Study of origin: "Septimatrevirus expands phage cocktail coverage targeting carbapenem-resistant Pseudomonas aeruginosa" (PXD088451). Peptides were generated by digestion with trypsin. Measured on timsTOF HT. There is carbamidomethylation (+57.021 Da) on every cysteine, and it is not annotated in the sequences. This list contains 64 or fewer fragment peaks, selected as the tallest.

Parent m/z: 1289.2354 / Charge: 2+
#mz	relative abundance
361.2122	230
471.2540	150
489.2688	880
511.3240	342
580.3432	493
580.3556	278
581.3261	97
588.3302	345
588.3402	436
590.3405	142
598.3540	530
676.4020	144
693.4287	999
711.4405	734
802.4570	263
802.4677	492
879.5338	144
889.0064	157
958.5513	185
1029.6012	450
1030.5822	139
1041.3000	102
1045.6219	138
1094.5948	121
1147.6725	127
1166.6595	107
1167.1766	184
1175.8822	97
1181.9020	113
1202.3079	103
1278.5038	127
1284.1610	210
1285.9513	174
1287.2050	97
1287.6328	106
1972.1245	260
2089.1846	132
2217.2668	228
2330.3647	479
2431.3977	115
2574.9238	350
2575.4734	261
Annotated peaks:
- 361.2122: y3
- 489.2688: y4
- 588.3302: y5
- 802.4677: y7
- 958.5513: y9
- 1029.6012: y10
- 511.3240: b5
- 598.3540: b6
- 711.4405: b7
- 879.5338: b9
- 2089.1846: b22
- 2217.2668: b23
- 2330.3647: b24
- 2431.3977: b25
- 471.2540: y4-H2O
- 580.3432: b6-H2O
- 581.3261: b6-NH3
- 693.4287: b7-H2O
- 1972.1245: b21-H2O
Interpretation: IVNAISLPAQSAGNLVAGVTIVQLTQ (0.90)
Modified residues: none
Formula: C114H197N31O36
Explained intensity: 65%
Backbone bonds with an ion: 12 of 25
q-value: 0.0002